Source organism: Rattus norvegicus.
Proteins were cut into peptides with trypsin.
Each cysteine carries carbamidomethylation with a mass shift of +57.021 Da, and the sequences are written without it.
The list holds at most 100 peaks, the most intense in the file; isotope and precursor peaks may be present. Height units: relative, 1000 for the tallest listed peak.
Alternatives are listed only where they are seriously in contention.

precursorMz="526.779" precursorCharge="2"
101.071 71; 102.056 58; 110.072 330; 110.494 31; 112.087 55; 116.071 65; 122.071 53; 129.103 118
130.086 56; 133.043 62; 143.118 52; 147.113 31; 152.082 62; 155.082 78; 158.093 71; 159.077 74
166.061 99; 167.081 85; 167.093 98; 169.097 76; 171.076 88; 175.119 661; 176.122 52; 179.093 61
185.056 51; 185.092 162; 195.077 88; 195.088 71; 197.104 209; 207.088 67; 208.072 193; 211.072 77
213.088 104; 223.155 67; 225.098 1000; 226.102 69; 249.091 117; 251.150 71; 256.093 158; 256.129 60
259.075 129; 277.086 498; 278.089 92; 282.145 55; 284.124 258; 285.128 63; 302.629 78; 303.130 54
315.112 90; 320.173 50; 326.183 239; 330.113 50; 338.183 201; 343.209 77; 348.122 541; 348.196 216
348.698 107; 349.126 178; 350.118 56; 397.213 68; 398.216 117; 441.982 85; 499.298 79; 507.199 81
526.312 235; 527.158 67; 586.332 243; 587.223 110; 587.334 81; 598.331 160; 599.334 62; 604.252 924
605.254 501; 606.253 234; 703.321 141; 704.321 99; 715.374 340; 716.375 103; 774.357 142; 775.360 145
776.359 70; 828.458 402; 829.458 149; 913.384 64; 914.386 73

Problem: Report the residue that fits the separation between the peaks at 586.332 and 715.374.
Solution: Here the gap is 129.042, a match for glutamate (E) with its residue mass of 129.043.

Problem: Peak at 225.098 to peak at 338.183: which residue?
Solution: For a gap of 113.085, the match is leucine or isoleucine (L/I), with residue mass 113.084.

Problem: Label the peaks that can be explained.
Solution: 102.06 (imm E) | 110.07 (imm H) | 112.09 (imm R-NH3) | 158.09 (y1-NH3) | 175.12 (y1) | 176.12 (y1 M+1) | 197.10 (a2) | 207.09 (b2-H2O) | 225.10 (b2) | 226.10 (b2 M+1) | 320.17 (b3-H2O) | 326.18 (y3-NH3) | 338.18 (b3) | 343.21 (y3) | 499.30 (y5) | 586.33 (y6) | 587.33 (y6 M+1) | 715.37 (y7) | 716.38 (y7 M+1) | 828.46 (y8) | 829.46 (y8 M+1)

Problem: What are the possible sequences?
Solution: SHLESGVPAR
How sure: very strong

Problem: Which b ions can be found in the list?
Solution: b2 and b3.

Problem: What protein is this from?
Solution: Immunglobulin light chain variable region (F8SQR5), residues 52 to 61.

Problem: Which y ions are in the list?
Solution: y1, y3, y5, y6, y7 and y8.

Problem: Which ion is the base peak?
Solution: m/z: 225.098 | Ion: b2 | Description: the first 2 residues (SH), charge 1+